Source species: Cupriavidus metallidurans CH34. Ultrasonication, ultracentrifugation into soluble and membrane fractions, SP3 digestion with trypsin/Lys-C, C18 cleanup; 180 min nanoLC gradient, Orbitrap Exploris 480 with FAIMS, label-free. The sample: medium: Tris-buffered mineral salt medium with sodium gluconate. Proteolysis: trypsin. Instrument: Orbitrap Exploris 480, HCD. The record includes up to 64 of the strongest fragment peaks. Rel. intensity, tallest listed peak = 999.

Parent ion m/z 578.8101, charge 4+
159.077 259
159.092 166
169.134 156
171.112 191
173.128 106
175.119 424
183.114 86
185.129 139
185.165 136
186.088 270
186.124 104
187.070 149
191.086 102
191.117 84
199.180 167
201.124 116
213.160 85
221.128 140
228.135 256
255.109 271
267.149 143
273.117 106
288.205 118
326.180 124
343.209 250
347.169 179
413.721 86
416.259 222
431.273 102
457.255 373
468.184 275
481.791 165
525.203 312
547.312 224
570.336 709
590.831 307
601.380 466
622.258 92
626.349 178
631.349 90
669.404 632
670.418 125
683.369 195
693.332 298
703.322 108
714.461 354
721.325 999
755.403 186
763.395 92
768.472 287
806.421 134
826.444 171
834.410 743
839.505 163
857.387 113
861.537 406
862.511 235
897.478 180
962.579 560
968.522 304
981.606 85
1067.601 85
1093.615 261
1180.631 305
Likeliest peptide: DASGHGPVIINASMTFLK[+57.0215]QLR
Confidence: 0.90
Modified residues: carbamidomethylation on K18
Molecular formula: C101H166N30O30S
Calculated mass: 2311.2107 Da
Precursor error: +0.3 ppm
Share of listed intensity explained: 59%
Bond coverage: 17 of 20
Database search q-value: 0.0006
Protein's organism: Cupriavidus metallidurans
Measured neutral mass: 2311.211 Da
Peak assignments:
a2+ 159.077
y1+ 175.119
internal-VI-CO 185.165
internal-NA 186.088
b2+ 187.070
internal-VI 213.160
internal-IN 228.135
internal-NAS-H2O 255.109
internal-NAS 273.117
y2+ 288.205
y3+ 416.259
y6++ 431.273
b5+ 468.184
y7++ 481.791
b6+ 525.203
y8++ 547.312
y9++ 590.831
y4+ 601.380
b7+ 622.258
y10++ 626.349
y11++ 683.369
a8+ 693.332
b8-H2O+ 703.322
y5+ 714.461
b8+ 721.325
a9+ 806.421
b9+ 834.410
y6+ 861.537
y7+ 962.579
y8+ 1093.615
y9+ 1180.631